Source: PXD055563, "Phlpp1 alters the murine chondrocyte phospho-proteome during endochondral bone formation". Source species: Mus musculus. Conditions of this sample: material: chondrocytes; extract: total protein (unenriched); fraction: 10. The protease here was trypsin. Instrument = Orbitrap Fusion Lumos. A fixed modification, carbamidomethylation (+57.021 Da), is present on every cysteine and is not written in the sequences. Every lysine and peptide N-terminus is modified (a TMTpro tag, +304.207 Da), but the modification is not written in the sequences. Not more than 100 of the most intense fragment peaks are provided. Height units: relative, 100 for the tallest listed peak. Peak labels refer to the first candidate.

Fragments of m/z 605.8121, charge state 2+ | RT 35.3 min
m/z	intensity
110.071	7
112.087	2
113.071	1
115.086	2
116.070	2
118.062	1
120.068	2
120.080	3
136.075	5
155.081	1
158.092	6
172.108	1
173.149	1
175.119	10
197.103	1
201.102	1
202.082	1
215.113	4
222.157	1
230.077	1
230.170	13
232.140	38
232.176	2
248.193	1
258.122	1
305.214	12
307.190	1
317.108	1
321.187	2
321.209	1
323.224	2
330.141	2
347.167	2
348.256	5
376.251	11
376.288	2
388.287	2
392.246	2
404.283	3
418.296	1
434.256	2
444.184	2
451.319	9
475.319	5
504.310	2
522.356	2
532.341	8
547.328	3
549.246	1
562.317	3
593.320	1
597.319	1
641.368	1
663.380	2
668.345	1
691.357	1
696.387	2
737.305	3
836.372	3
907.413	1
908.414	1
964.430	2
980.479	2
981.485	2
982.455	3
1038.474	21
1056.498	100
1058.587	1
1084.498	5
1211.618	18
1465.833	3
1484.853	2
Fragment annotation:
immonium R-NH3	112.087
y1-NH3	158.092
y1	175.119
y2-NH3	215.113
y2	232.140
intact tag	305.214
internal SND	317.108
y3-NH3	330.141
y3	347.167
a1	348.256
b1	376.251
y4-NH3	444.184
b2	475.319
b3	532.341
b4	663.380
First choice: AVGMSNDGR
Confidence in the match: high
Formula: C42[13C]7H84N14[15N]2O17S
Calculated mass: 1209.6097 Da
Backbone bonds with an ion: 7 of 8
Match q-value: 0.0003
Source protein: Serine/threonine-protein kinase WNK1 (Wnk1, P83741)
Location: 211-219
Taxon: Mus musculus
Observed mass: 1209.610 Da
Order not fixed by the main ion series: S5-N6